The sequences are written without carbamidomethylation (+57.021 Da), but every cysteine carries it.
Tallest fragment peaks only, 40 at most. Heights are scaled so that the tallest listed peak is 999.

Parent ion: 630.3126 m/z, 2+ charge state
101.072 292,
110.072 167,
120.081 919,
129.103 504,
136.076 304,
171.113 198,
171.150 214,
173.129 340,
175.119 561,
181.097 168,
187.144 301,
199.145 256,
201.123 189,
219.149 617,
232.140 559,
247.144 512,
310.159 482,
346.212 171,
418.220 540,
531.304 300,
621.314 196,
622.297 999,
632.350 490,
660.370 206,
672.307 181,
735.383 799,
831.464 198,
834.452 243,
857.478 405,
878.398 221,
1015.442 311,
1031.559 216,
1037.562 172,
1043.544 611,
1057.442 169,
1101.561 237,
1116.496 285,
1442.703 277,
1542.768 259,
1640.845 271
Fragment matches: 175.119 y1, 232.140 y2, 418.220 y3, 531.304 y4, 632.350 y5, 1101.561 y7, 621.314 precursor-H2O²⁺
Ranking:
* ASDK[Biotin]TLWGR	fairly high
Modified residues: biotinylation on K4; Formula: C55H86N16O16S; Calculated mass: 1258.6128 Da; Precursor mass error: -1.7 ppm; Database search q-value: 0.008; Source protein: Uncharacterized protein (TB927.1.5000, Q4GY80); Location: 156-164; Precursor neutral mass: 1258.611 Da; Order taken from the database: A1-S2, D3-K4

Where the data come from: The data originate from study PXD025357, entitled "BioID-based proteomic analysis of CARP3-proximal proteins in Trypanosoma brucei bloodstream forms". organism=Trypanosoma brucei. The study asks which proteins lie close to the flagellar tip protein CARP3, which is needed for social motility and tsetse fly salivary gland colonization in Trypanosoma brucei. Sample conditions: material: cells; time: bloodstream form. Digestion: trypsin. What were the spectra measured on? Q Exactive. The software merged each recognised isotope cluster into one peak at charge 1.